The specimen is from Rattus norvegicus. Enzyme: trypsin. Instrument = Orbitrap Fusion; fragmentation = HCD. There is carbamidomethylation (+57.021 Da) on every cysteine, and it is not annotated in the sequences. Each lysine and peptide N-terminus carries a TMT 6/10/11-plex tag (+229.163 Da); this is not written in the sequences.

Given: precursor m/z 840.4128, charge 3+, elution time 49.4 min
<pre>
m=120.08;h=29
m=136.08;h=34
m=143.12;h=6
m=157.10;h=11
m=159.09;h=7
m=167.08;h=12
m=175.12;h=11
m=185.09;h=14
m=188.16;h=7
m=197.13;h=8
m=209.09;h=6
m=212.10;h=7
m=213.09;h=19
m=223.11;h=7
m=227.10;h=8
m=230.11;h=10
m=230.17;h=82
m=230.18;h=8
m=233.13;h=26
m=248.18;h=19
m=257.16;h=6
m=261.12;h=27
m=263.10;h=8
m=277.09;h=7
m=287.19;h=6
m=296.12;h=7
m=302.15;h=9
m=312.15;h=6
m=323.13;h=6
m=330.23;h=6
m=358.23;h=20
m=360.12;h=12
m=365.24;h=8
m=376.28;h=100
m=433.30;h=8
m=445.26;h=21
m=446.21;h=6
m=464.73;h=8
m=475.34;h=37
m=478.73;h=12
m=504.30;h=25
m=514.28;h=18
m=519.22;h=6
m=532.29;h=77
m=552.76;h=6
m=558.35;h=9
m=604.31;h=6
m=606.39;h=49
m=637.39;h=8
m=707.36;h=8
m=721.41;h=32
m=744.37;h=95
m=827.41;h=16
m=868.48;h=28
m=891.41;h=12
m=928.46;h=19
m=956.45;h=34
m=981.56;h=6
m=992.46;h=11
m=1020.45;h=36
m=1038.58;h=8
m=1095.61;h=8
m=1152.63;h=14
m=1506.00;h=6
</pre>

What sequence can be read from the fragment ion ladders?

The 3+ precursor at m/z 840.4128 corresponds to a neutral mass of 2518.217 Da.

y ions in order from the C-terminus, measured from water plus a proton (19.018):
y1 376.28: +357.26 = K(+229.16)
y2 475.34: +99.06 = V
y3 606.39: +131.05 = M
y4 721.41: +115.02 = D
y5 868.48: +147.07 = F
y6 981.56: +113.08 = L/I
y7 1038.58: +57.02 = G
y8 1095.61: +57.03 = G
y9 1152.63: +57.02 = G
Intact peptide (MH+) less the final y ion: 1366.59 = a gap, left open

b series, N-terminal residue first, counted from a proton (1.007):
b1 287.19: +286.18 = G with the terminal +229.16
b2 358.23: +71.04 = A
b3 445.26: +87.03 = S
b4 532.29: +87.03 = S
b6 744.37: +212.08 = possibly D + P (order not shown)
b7 891.41: +147.04 = M(+15.99)
b8 1020.45: +129.04 = E

Given the precursor mass, the b ion at 1020.45 and the y ion at 1152.63 break bonds that are 347.15 apart: a gap, left open

Partial sequence: GASS[gap 212.08]M[+15.9949]E[gap 347.15]GGGLFDMVK. Each L may be isoleucine.

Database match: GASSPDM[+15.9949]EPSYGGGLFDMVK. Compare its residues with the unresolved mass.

212.08 Da is PD, whose residues add up to 212.080.
347.15 Da is PSY, whose residues add up to 347.148.
Total: 2518.213 Da calculated, 2518.217 Da from the precursor.

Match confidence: 99%
Marked peaks:
  376.28 y1
  475.34 y2
  606.39 y3
  721.41 y4
  868.48 y5
  981.56 y6
  1038.58 y7
  1095.61 y8
  1152.63 y9
  287.19 b1
  358.23 b2
  445.26 b3
  532.29 b4
  744.37 b6
  891.41 b7
  1020.45 b8
  514.28 b4-H2O
  827.41 b7-CH4SO
  956.45 b8-CH4SO
  330.23 a2
  504.30 a4
  992.46 a8
  157.10 int(SP-CO)
  167.08 int(SP-H2O)
  185.09 int(SP)
  209.09 int(EP-H2O)
  213.09 int(PD)
  227.10 int(EP)
  263.10 int(FD)
  277.09 int(M[+15.9949]E)
  360.12 int(PDM[+15.9949])
  519.22 int(PSYGGG)
  120.08 imm. F
  136.08 imm. Y
  230.17 cleaved tag